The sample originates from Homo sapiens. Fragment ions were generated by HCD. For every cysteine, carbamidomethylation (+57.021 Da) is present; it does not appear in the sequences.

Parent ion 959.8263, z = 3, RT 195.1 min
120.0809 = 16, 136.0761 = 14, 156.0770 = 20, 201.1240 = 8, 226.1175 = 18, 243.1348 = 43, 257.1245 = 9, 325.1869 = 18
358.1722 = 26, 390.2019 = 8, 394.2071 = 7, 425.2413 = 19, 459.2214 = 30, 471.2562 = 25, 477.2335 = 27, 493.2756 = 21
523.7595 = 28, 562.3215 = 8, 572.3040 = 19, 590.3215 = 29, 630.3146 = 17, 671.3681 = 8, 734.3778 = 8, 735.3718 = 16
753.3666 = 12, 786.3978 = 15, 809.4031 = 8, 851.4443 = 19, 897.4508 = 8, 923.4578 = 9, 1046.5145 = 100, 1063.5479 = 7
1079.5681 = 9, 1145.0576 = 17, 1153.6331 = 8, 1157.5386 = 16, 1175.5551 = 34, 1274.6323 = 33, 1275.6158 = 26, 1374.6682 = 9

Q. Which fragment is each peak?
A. [(156.0770, "y1"), (257.1245, "y2"), (358.1722, "y3"), (471.2562, "y4"), (671.3681, "y6"), (786.3978, "y7"), (1046.5145, "y9"), (523.7595, "y9^2"), (1175.5551, "y10"), (1274.6323, "y11"), (243.1348, "b2"), (390.2019, "b3"), (477.2335, "b4"), (590.3215, "b5"), (1157.5386, "y10-H2O"), (459.2214, "b4-H2O"), (572.3040, "b5-H2O"), (735.3718, "b6-H2O"), (562.3215, "a5"), (201.1240, "int SI"), (226.1175, "int PQ"), (325.1869, "int PQV"), (394.2071, "int PAPQ"), (425.2413, "int VVEP"), (493.2756, "int PAPQV"), (120.0809, "F immonium"), (136.0761, "Y immonium")]

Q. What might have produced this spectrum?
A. LEFSIYPAPQVSTAVVEPYN[+0.9840]SILTTH
Confidence: 99%

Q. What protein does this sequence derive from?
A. Tubulin alpha-1A chain (TUBA1A, Q71U36), residues 167 to 192; the same sequence is also encoded elsewhere (other genes: 3).